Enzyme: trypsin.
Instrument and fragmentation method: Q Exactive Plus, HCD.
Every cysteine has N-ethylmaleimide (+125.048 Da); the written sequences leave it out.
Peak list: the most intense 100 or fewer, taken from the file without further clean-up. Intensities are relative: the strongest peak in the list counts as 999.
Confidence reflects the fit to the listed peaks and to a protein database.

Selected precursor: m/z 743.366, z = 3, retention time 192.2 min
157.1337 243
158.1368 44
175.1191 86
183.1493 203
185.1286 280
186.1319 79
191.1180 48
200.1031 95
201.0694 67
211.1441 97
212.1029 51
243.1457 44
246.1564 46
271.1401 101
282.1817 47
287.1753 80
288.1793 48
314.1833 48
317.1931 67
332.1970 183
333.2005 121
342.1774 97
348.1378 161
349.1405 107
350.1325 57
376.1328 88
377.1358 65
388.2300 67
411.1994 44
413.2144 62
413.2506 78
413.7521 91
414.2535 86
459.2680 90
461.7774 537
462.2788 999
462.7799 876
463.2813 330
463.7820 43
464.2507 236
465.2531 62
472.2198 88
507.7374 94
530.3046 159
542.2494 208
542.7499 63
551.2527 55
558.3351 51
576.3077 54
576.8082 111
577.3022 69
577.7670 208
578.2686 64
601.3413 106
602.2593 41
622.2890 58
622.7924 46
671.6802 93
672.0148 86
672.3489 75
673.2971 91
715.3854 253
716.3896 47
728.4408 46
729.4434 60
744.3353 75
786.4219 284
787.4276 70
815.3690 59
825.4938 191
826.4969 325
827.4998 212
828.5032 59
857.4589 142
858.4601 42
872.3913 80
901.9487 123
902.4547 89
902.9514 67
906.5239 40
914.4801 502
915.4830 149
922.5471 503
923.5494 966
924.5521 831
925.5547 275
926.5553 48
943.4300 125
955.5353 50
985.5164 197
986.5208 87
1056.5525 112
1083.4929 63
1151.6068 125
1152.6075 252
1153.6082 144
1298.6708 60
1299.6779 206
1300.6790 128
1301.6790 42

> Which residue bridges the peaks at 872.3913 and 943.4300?
Measured gap 71.0387 versus residue mass 71.0371: a match to alanine (A).

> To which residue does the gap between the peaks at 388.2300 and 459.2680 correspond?
A gap of 71.0380 fits alanine (A), residue mass 71.0371.

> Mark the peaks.
175.1191 y1
200.1031 b3
243.1457 a4
246.1564 y2
271.1401 b4
314.1833 a5
317.1931 y3
342.1774 b5
388.2300 y4
413.2144 b6
459.2680 y5
530.3046 y6
601.3413 y7
673.2971 b8
715.3854 y8
716.3896 y8+i
786.4219 y9
787.4276 y9+i
815.3690 b10
857.4589 y10
858.4601 y10+i
872.3913 b11
914.4801 y11
915.4830 y11+i
943.4300 b12
985.5164 y12
986.5208 y12+i
1056.5525 y13
1083.4929 b14-18

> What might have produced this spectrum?
AAGAAAEMAAGAASAAAGAANAAAAAAR
ID confidence: very high, 99%
Runners-up: none

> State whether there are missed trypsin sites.
Count: 0.